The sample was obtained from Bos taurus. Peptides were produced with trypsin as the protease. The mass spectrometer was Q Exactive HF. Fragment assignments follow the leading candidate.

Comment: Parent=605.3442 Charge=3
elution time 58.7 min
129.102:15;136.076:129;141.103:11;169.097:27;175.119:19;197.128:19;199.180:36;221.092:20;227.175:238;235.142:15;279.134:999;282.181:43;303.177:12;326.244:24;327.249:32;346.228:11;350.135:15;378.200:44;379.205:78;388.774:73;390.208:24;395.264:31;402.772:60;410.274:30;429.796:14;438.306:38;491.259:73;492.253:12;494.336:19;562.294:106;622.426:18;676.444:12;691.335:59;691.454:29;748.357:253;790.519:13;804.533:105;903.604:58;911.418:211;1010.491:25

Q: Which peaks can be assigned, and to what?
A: 175.119 is y1, 303.177 is y2, 390.208 is y3, 491.259 is y4, 562.294 is y5, 691.335 is y6, 748.357 is y7, 911.418 is y8, 1010.491 is y9, 169.097 is b2, 282.181 is b3, 410.274 is b4, 691.454 is b7, 346.228 is b7++, 804.533 is b8, 402.772 is b8++, 903.604 is b9, 197.128 is b4-NH3++, 141.103 is a2, 221.092 is YG internal, 350.135 is YGE internal, 395.264 is PLAL internal, 494.336 is PLALV internal, 136.076 is imm(Y)

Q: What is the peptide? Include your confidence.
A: PALKPLALVYGEATSQR
Confidence: high

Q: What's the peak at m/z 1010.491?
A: Peak at m/z 1010.491, assigned y9: the last 9 residues (VYGEATSQR), charge 1+.

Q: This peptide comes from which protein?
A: Carbonic anhydrase (CA2, F1N0H3), residues 42 to 58.

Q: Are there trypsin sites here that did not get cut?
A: Missed cleavages: none.

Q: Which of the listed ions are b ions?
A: b2, b3, b4, b7, b8 and b9.